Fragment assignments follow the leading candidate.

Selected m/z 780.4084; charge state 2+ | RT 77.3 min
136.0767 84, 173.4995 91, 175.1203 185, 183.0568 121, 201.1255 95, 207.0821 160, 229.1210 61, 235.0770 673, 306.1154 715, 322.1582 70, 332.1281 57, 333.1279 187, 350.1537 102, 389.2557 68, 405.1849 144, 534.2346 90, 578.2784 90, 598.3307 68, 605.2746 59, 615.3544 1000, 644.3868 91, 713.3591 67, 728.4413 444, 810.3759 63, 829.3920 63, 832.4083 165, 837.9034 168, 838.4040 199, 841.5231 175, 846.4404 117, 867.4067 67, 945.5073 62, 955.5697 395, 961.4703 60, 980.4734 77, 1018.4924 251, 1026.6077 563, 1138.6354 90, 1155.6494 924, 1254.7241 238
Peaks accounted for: y1 175.12, y3 389.26, y5 615.35, y6 728.44, y7 841.52, y8 955.57, y9 1026.61, y10 1155.65, y11 1254.72, b2 235.08, b3 306.12, b4 405.18, b5 534.23, y5-17 598.33, a2 207.08, internal VE-28 201.13, internal VE 229.12
Best candidate: M(diox)AAVEANLLPETLR (confidence 0.85)
Modifications: dioxidation on M1
Elemental formula: C66H114N18O23S
Calculated monoisotopic mass: 1558.8025 Da
Bond coverage: 10 of 13
Species: Sus scrofa
Neutral mass: 1558.802 Da
Order not fixed by the main ion series: M1-A2, P10-E11, T12-L13

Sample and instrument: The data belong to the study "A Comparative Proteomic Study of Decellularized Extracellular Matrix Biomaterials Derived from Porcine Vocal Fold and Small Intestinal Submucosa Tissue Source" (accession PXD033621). Organism(s): Sus scrofa. The sample: material: small intestinal submucosa; treatment: decellularized (commercial). Digestion of the proteins employed trypsin. MS used: Orbitrap Fusion.